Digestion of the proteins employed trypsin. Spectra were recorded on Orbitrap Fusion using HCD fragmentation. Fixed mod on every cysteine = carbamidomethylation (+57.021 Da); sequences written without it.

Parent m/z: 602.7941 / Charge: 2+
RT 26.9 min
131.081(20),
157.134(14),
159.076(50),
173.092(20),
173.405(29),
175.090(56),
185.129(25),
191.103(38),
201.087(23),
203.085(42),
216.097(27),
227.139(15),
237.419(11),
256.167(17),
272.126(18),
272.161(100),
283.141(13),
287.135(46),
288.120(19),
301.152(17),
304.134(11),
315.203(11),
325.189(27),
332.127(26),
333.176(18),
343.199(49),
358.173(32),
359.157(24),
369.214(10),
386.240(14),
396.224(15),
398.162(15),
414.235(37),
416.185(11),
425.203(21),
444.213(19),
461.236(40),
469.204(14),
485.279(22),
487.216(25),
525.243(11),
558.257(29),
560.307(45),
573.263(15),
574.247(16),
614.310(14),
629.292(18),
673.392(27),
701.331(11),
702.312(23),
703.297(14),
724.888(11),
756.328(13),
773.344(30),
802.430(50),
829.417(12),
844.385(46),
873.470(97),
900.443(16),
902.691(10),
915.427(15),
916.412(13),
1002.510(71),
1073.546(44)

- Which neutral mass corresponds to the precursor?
  Computed: 1203.574 Da. Method: (m/z − 1.00728) × 2.

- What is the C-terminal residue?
  Alanine, symbol A.

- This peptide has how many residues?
  13 amino acid residues.

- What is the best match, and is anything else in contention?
  SALAAAESQANTA
Confidence: 99%

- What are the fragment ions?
  131.081 [a2]; 157.134 [int. AL-CO]; 159.076 [b2]; 173.092 [y2-H2O]; 185.129 [int. AL]; 191.103 [y2]; 201.087 [int. AE]; 216.097 [int. SQ]; 256.167 [int. ALA]; 272.126 [int. AAE]; 272.161 [b3]; 287.135 [y3-H2O]; 288.120 [y3-NH3]; 315.203 [a4]; 325.189 [b4-H2O]; 343.199 [b4]; 358.173 [y4-H2O]; 359.157 [y4-NH3]; 386.240 [a5]; 396.224 [b5-H2O]; 414.235 [b5]; 485.279 [b6]; 487.216 [y5-NH3]; 573.263 [y6-H2O]; 574.247 [y6-NH3]; 614.310 [b7]; 702.312 [y7-H2O]; 703.297 [y7-NH3]; 773.344 [y8-H2O]; 829.417 [b9]; 844.385 [y9-H2O]; 900.443 [b10]; 915.427 [y10-H2O]; 916.412 [y10-NH3]

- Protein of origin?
  Putative ABC transporter-binding protein (FEAC_27220, A0A0D8FQH5), residues 428 to 440.

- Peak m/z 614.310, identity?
  What appears at m/z 614.310 is b7, namely the first 7 residues (SALAAAE), charge 1+.

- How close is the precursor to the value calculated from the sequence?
  m/z calculated: 602.7938. Resulting error: +0.4 ppm.

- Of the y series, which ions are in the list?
  y2.